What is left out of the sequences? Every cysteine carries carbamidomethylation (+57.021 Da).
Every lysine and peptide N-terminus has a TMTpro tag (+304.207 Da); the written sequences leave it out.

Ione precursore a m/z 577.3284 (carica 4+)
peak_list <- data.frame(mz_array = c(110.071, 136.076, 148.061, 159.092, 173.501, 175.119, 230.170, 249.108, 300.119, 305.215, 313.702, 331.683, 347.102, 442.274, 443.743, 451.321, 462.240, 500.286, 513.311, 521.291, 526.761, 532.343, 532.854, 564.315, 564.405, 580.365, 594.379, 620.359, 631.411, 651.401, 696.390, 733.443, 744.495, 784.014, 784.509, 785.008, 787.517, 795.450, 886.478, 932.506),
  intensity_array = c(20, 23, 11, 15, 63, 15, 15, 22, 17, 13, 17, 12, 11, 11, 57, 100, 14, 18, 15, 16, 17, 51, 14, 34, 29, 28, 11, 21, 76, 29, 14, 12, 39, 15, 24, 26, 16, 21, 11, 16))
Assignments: 451.321: y(1), 443.743: b(5)++, 564.315: b(7)++, 651.401: y(3), 580.365: y(2), 110.071: Imm-H, 500.286: b(6)++, 313.702: b(3)++, 513.311: b(2), 305.215: tag ion, 733.443: y(4)-NH3, 886.478: b(5)
Peptide call: AHLMEIQVNGGTVAEK via the M+1 peak - 90%
Elemental formula: C88[13C]14H171N23[15N]4O30S | Theoretical neutral mass: 2304.2757 Da | Intensity explained: 36% | Precursor neutral mass: 2305.284 Da (M+1 peak) | Order taken from the database: A1-H2, M4-E5, V8-V13

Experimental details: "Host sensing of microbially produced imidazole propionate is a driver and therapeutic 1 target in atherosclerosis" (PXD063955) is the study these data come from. Organism: Mus musculus. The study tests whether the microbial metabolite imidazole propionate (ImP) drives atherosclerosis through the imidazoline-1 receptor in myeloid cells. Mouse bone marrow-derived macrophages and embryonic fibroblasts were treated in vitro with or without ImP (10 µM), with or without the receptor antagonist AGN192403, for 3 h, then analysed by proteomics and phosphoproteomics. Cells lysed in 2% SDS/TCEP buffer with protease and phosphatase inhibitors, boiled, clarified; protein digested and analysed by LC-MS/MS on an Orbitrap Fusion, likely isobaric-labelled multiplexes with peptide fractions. Cleaved with trypsin. The measurements used Orbitrap Fusion as the mass spectrometer and HCD for fragmentation.